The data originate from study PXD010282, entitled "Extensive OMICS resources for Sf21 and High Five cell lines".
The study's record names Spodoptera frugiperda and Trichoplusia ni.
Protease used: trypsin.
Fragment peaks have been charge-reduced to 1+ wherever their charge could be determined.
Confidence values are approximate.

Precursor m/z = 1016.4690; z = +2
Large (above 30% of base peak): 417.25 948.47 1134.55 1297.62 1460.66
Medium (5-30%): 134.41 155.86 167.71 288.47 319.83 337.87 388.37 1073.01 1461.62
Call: SLQNEYYWSEVTDLER
Est. probability: 90%
PTMs: none; Elemental formula: C90H130N22O32; Monoisotopic mass: 2030.9222 Da; Error: +0.6 ppm; Backbone bonds with an ion: 5 of 15; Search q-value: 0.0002; Measured neutral mass: 2030.923 Da
Marked peaks:
417.25 y3
948.47 y8
1134.55 y9
1297.62 y10
1460.66 y11